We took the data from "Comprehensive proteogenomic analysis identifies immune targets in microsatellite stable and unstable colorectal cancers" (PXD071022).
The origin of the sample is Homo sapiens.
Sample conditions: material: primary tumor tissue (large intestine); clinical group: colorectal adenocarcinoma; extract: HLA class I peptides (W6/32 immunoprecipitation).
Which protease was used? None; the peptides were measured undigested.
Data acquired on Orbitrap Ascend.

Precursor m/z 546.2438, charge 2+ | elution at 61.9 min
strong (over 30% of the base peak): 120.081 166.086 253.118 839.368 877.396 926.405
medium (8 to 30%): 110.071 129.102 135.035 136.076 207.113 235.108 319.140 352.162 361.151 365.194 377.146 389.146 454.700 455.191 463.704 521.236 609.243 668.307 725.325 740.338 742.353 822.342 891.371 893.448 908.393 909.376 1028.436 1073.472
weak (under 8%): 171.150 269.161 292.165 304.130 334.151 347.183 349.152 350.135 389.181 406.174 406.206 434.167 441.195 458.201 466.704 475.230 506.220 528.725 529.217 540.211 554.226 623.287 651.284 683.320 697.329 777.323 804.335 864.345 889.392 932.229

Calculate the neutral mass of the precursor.
Multiplying (m/z − 1.00728) by 2 gives a neutral mass of 1090.473 Da.

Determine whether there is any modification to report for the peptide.
Modifications to report: none.

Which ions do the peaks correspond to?
120.081: imm(F), 839.368: b_7, 166.086: y_1, 253.118: y_2, 926.405: b_8, 909.376: b_8-NH3, 822.342: b_7-NH3, 521.236: b_4, 725.325: b_6, 319.140: int FGN, 235.108: y_2-H2O, 668.307: b_5, 908.393: b_8-H2O, 136.076: imm(Y), 463.704: b_8^2+, 377.146: int NDF, 455.191: b_8-NH3^2+, 454.700: b_8-H2O^2+, 389.181: b_3-NH3, 349.152: y_3-H2O, 350.135: y_3-NH3, 406.174: y_4-H2O, 434.167: int NDFG, 651.284: b_5-NH3, 697.329: a_6, 554.226: y_5-NH3, 406.206: b_3, 292.165: b_2, 540.211: int YNDF

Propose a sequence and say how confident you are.
KYNDFGNSF (99%)